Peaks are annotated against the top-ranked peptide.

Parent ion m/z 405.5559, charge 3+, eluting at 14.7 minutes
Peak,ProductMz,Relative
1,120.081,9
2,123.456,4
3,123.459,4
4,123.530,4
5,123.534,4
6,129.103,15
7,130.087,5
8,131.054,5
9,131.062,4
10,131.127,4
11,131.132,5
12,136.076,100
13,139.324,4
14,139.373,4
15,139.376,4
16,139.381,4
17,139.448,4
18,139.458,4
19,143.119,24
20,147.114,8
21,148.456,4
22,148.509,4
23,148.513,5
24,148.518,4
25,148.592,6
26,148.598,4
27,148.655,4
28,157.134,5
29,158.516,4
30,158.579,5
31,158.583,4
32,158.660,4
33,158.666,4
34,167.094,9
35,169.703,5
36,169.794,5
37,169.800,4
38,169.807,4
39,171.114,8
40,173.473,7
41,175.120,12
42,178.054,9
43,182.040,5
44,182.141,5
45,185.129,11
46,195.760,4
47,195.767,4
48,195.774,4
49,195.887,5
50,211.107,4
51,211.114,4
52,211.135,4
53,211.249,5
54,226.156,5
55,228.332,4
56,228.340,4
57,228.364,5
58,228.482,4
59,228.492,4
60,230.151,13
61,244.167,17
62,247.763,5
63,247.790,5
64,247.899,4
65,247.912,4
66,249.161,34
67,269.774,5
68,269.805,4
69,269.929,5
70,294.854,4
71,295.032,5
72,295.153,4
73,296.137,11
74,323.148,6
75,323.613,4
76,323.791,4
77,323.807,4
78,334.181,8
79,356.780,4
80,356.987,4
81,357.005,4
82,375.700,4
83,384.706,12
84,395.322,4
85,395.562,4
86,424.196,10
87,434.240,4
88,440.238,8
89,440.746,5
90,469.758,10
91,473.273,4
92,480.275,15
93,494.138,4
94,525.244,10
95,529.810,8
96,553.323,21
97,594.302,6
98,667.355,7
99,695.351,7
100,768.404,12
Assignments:
  147.114 y1 +K
  244.167 y2 +P
  473.273 y4 +QT
  667.355 y5 +H(+57.02)
  334.181 y5(2+)
  768.404 y6 +T
  384.706 y6(2+)
  434.240 y7(2+) +V
  469.758 y8(2+) +A
  129.103 y1-H2O
  130.087 y1-NH3
  226.156 y2-H2O
  375.700 y6-H2O(2+)
  249.161 a2
  424.196 internal-TH(+57.02)Q
  525.244 internal-TH(+57.02)QT
  136.076 immonium Y
Best candidate: YIAVTH(+57.02)QTPK
Reliability: 90%
Chemical formula: C55H87N15O16; Error: +0.3 ppm; Bond coverage: 7 of 9; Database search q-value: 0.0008; Order taken from the database: Y1-I2, Q7-T8

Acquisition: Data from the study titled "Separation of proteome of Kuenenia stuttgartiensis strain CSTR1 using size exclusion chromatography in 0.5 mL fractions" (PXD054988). The origin of the sample is Candidatus Kuenenia stuttgartensis. French press lysis, SEC (Superdex 200, 100 mM ammonium bicarbonate), GAPDH internal standard, DTT/IAA, trypsin digestion, C18 desalting, nano-LC-MS/MS on Orbitrap Fusion, 60 min gradient. Sample details: run type: fraction series; strain: CSTR1; material: cell extract; extract: size exclusion fraction F18 (0.5 mL); fraction: F18. The proteins were cleaved with trypsin. MS/MS on Orbitrap Fusion, fragmentation by HCD.